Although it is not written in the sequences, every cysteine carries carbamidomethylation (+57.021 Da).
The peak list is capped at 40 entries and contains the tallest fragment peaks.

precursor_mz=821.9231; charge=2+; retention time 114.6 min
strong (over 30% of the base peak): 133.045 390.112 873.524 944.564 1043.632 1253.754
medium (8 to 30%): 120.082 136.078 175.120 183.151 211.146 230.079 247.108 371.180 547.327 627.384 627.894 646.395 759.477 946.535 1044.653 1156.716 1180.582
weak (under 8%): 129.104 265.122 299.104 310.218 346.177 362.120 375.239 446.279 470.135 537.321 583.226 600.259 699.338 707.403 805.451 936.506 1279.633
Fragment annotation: 175.120 is y1; 805.451 is y7; 936.506 is y8; 1180.582 is y10; 1279.633 is y11; 265.122 is b2; 247.108 is b2-18; 346.177 is b3-18; 120.082 is immonium F; 136.078 is immonium Y
Potential peptides:
* YTVVDEMFLAGEIR, high, 85%
PTMs: none
Calculated monoisotopic mass: 1641.8072 Da
Bonds covered: 6 of 13
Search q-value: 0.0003
Protein's organism: Homo sapiens
Stretches of unproven order: Y1-T2, D5-E6, F8-I13

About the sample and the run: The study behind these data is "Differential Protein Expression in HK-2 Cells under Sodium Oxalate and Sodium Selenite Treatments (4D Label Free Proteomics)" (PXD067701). Sample organism: Homo sapiens. Recorded for this sample: strain: HK-2; material: cells. Proteins were cut into peptides with trypsin. Acquisition details: instrument Q Exactive, fragmentation HCD.